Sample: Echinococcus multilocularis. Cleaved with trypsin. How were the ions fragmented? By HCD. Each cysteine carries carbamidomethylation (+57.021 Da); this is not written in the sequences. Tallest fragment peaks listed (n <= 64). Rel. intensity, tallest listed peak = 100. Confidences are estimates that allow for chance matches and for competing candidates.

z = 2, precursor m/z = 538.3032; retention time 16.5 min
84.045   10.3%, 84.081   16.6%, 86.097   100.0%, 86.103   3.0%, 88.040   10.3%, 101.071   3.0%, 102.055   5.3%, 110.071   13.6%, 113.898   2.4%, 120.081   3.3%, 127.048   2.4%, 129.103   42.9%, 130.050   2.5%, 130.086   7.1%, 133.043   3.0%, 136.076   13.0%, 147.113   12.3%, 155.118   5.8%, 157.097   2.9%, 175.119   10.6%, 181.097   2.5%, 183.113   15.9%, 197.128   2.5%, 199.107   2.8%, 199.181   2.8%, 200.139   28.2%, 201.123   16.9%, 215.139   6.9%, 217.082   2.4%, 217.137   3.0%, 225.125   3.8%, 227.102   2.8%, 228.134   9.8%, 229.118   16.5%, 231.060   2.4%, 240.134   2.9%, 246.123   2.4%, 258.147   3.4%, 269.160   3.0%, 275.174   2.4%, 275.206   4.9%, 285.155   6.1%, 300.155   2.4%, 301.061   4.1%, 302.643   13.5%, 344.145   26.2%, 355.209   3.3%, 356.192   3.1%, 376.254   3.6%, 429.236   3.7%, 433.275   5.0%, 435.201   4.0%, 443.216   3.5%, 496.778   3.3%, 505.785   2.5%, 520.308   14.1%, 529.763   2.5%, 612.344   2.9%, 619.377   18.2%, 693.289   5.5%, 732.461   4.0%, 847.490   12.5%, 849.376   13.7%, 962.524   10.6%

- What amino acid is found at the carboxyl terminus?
  K (lysine).

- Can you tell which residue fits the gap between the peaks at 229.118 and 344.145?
  The gap comes to 115.027. The residue that fits is aspartate (D), residue mass 115.027.

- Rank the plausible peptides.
  1. IDDIVSGTKK (very strong, 99%)

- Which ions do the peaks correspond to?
  84.081  imm K-NH3
86.097  imm L/I
88.040  imm D
129.103  y1-H2O
130.086  y1-NH3
147.113  y1
201.123  a2
229.118  b2
231.060  internal DD
275.206  y2
344.145  b3
376.254  y3
433.275  y4
443.216  internal DDIV
520.308  y5
619.377  y6
732.461  y7
847.490  y8
Further peaks fit a co-eluting peptide: NLGVEECQK (2+), giving b2 228.134, b3 285.155, y3 435.201, y5 693.289, y7 849.376